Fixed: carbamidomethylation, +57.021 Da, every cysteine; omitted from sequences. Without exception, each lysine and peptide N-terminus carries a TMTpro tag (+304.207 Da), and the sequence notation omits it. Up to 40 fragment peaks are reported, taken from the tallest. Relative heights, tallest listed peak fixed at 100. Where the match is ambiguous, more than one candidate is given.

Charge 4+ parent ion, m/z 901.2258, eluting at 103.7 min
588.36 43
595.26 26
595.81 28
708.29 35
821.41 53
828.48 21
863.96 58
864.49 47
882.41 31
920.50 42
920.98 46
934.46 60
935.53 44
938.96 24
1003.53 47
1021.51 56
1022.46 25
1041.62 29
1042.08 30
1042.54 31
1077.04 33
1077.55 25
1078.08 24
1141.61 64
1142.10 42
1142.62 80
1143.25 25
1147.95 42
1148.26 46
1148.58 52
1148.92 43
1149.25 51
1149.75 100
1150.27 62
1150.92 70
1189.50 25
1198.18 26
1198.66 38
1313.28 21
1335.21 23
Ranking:
1. CNELLSWLEANQLAEKDEFDHK	99%
PTMs: only the fixed ones; Monoisotopic mass: 3600.8704 Da; Precursor mass error: +1.0 ppm; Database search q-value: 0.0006; Order not fixed by the main ion series: C1-E3, N11-Q12, E15-D20, H21-K22
Ions assigned: 588.36 = y2; 828.48 = y8 2+; 863.96 = y9 2+; 920.50 = y10 2+; 1041.62 = y12 2+; 1077.04 = y13 2+; 1141.61 = y14 2+; 1198.18 = y15 2+; 708.29 = b3; 821.41 = b4; 934.46 = b5; 1021.51 = b6; 882.41 = b12 2+; 938.96 = b13 2+; 1003.53 = b6-H2O; 935.53 = b5 M+1; 1022.46 = b6 M+1

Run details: Sample species: Macaca mulatta. The sample: run type: fraction series; material: seminal fluid; mixed conditions: pre-THC, moderate THC, heavy THC and post-discontinuation samples plus pooled reference. Digestion was done with trypsin. MS/MS acquired on Orbitrap Fusion. Expect fragment mass errors of up to 0.5 m/z.